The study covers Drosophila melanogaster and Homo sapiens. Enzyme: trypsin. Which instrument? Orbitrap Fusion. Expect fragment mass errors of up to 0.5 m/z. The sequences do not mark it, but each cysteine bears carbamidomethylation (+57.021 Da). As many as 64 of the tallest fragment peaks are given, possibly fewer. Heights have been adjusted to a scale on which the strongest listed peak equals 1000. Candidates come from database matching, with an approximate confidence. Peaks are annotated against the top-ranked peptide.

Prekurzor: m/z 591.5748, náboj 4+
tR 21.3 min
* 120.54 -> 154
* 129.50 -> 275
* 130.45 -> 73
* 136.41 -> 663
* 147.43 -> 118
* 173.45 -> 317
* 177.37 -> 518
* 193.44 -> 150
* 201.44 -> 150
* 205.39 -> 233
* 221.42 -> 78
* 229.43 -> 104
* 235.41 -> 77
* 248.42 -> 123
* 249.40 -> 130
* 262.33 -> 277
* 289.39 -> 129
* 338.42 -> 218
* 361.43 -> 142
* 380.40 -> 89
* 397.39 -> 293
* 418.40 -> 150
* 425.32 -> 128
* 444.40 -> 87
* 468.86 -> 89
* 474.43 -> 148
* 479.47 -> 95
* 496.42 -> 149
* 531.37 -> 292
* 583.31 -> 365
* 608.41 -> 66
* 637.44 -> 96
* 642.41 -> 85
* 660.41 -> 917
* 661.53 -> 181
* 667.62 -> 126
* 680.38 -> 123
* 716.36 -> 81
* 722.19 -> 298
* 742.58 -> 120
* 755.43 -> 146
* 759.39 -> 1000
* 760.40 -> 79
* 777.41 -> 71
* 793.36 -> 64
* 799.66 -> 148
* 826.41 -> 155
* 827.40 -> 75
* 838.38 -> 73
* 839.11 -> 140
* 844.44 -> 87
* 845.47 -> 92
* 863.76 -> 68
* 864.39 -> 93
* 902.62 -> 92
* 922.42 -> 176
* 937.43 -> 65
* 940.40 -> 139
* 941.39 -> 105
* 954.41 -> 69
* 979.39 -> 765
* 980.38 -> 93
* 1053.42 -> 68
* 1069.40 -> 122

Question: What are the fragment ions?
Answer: imm Y at 136.41; y3 at 361.43; y4 at 474.43; y5 at 637.44; a6 or b12^2 at 660.41; y17^3 at 667.62; b13^2 at 742.58; y19^3 at 759.39; b14^2 at 799.66; y14^2 at 838.38; b15^2 at 864.39; y15^2 at 902.62

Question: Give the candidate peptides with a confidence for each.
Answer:
* SLYPVKPRPPQGYNEYLLTK | 99%

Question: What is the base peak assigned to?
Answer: The identity of the m/z 759.39 peak is y19^3: the last 19 residues (LYPVKPRPPQGYNEYLLTK), charge 3+.

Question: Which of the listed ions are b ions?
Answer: b13, b14 and b15.

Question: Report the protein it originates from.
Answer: Uncharacterized protein, isoform B (Ankrd11, Q8IQI3, Drosophila melanogaster), residues 457 to 476 (other genes whose proteins hold it: 1).

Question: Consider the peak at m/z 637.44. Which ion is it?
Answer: The ion y5 accounts for m/z 637.44: the last 5 residues (YLLTK), charge 1+.